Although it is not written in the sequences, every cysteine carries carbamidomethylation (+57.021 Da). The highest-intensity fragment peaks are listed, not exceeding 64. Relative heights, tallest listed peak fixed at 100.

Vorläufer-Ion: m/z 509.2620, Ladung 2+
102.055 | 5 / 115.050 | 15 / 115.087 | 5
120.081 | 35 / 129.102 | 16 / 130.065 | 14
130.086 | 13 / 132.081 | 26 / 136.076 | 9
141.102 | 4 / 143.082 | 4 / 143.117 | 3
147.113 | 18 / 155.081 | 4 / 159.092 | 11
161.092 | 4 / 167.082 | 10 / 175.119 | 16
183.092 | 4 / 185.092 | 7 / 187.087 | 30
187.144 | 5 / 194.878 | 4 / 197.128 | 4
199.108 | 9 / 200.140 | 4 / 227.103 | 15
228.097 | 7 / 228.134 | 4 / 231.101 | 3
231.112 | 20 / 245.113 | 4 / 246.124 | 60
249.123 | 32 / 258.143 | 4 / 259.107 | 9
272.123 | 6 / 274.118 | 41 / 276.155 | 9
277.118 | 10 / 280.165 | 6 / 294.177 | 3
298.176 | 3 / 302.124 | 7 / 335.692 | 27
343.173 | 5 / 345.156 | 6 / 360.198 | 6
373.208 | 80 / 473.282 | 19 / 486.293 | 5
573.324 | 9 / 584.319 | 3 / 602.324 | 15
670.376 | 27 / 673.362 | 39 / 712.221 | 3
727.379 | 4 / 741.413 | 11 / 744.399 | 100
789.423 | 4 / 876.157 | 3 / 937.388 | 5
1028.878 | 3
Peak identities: y1 175.119, y3 360.198, y4 473.282, y5 602.324, y6 673.362, y7 744.399, b2 274.118, b3 345.156, y3-NH3 343.173, y5-H2O 584.319, y7-NH3 727.379, a2 246.124, int. AAE 272.123, imm E 102.055, imm W 159.092
Leading candidate: SWAAEINAR (prob. 0.90)
Precursor error: +5.4 ppm | Backbone bonds with an ion: 6 of 8 | Precursor neutral mass: 1016.509 Da | Stretches of unproven order: S1-W2, N7-A8

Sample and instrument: Sample conditions: organism: Arabidopsis thaliana; strain: Col-0; material: purified chloroplasts from rosette leaves; time: about 9 weeks after sowing; medium: potting mix, short day (10 h light); extract: PreOmics iST lysis, S-trap tryptic digest. Digested with trypsin. MS/MS on Q Exactive HF, fragmentation by HCD.